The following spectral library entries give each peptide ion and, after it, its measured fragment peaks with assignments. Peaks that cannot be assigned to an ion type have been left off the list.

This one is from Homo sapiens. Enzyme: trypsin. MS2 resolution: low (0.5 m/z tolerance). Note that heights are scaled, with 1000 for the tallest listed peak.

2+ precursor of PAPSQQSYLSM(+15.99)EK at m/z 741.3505
510.25   48 [y4]
591.30   45 [b6-18]
609.38   32 [b6]
623.28   25 [y5]
648.55   83 [y11-18^2]
657.49   1000 [y11^2]
693.00   94 [y12^2]
786.36   26 [y6]
873.42   56 [y7]
874.39   25 [y7 iso1]
972.59   23 [b9]
1001.39   33 [y8]
1002.37   24 [y8 iso1]
1313.58   61 [y11]
1314.69   34 [y11 iso1]
Certainty: near certain

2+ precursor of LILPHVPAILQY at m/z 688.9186
310.17   98 [y2]
423.27   143 [y3]
534.47   322 [b10^2]
576.04   333 [y10^2]
598.57   1000 [b11^2]
673.43   406 [b6]
674.54   162 [b6 iso1]
704.41   223 [y6]
841.63   125 [b8]
954.65   680 [b9]
955.62   459 [b9 iso1]
1037.67   231 [y9]
1038.67   110 [y9 iso1]
1067.76   443 [b10]
1068.84   259 [b10 iso1]
1150.81   128 [y10]
Certainty: near certain